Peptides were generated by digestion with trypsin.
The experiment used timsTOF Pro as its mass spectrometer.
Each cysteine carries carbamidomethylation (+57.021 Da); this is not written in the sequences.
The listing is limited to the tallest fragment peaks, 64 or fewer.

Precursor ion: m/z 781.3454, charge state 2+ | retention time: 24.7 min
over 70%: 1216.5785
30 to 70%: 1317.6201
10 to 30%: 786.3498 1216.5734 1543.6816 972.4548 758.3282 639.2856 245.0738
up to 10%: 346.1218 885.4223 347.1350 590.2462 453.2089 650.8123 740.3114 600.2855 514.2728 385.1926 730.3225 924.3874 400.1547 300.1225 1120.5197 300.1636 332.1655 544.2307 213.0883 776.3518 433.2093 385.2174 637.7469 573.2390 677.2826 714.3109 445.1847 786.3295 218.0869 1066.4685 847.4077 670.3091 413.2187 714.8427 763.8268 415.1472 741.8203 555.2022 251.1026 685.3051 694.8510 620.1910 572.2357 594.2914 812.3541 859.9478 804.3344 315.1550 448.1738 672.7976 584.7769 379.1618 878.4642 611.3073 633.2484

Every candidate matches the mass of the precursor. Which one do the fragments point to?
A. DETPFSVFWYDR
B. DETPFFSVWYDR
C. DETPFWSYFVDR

(A)

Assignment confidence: 0.90
What each peak is: b(2) (245.0738); b(3) (346.1218); internal TPFS (433.2093); y(3) (453.2089); b(5)-18 (572.2357); b(5) (590.2462); y(9)-17^2 (600.2855); y(4) (639.2856); y(10)-17^2 (650.8123); b(6) (677.2826); y(11)-18^2 (714.8427); b(7)-18 (758.3282); b(7) (776.3518); y(5) (786.3498); y(6) (885.4223); y(7) (972.4548); y(9) (1216.5785); y(10) (1317.6201)